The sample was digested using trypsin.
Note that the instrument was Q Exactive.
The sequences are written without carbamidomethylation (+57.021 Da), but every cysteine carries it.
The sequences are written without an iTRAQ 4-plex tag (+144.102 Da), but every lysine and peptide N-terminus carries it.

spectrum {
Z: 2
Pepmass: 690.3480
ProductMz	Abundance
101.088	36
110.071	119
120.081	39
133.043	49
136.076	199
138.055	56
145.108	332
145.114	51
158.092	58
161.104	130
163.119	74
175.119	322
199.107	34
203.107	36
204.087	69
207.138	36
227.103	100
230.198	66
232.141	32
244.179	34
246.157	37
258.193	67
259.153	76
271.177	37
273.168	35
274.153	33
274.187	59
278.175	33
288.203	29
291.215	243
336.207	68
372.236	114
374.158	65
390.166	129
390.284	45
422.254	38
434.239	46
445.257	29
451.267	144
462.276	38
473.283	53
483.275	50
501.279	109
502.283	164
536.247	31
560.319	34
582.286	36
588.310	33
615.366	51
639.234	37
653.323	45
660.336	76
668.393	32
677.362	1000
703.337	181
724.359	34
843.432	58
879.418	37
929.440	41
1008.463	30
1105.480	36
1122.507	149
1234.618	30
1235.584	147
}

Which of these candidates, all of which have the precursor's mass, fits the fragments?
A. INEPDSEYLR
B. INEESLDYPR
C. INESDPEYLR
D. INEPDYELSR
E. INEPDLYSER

Result: C, INESDPEYLR. Matches (b and y ions) = 10 for A, 7 for B, 13 for C, 7 for D and 7 for E.

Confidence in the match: confident, 99%
Explained peaks: 677.36 (y5); 145.11 (cleaved tag); 175.12 (y1); 136.08 (immonium Y); 703.34 (b5); 1122.51 (y9); 451.27 (y3); 390.17 (int PEY); 372.24 (b2); 501.28 (b3); 227.10 (int PE); 660.34 (y5-NH3); 258.19 (b1); 230.20 (a1); 158.09 (y1-NH3); 473.28 (a3); 434.24 (y3-NH3); 929.44 (b7); 879.42 (y7); 271.18 (y2-NH3); 1105.48 (y9-NH3); 560.32 (a4); 199.11 (int PE-CO); 588.31 (b4); 1008.46 (y8); 288.20 (y2)